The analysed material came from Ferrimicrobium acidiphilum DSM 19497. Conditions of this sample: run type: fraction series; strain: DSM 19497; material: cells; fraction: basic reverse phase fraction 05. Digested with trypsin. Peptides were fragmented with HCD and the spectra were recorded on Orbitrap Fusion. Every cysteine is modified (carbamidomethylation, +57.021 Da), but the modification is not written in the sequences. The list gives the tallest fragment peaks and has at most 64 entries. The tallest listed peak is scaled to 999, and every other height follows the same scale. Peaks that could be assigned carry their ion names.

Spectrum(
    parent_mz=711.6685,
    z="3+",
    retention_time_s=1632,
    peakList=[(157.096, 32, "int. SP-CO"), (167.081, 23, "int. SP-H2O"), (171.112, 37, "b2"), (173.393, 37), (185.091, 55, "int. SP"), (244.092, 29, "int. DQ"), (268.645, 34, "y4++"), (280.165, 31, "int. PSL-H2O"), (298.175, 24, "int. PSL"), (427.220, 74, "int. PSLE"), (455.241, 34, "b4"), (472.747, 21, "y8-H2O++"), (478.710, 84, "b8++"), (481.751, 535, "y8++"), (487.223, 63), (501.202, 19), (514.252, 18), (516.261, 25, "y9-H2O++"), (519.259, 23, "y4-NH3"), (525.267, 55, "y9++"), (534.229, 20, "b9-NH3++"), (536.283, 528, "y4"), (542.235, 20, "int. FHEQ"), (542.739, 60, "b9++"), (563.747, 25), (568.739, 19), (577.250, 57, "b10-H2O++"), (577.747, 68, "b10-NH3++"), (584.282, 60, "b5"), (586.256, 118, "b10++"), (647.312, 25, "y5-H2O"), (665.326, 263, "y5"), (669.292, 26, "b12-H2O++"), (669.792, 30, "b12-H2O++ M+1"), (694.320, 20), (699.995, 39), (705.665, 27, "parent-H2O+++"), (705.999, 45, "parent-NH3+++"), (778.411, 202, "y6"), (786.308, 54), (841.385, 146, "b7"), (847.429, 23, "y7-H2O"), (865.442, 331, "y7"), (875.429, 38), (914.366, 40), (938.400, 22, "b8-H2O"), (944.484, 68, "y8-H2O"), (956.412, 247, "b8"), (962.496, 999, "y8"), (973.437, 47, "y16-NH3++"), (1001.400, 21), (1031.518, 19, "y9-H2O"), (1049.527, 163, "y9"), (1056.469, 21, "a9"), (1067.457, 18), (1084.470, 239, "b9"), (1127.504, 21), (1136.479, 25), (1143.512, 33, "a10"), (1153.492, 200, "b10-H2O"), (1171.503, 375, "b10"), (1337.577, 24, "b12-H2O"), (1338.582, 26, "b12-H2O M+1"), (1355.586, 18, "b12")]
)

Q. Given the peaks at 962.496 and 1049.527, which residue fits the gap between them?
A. The spacing of 87.031 matches serine (S), whose residue mass is 87.032.

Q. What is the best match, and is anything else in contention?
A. AVFHEQEDQSPSLEPTYR (prob. 99%)

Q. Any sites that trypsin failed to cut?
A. None present.

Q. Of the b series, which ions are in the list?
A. b2, b4, b5, b7, b8, b9, b10 and b12.

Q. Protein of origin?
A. Uncharacterized protein (FEAC_14840, A0A0D8FWP8), residues 222 to 239.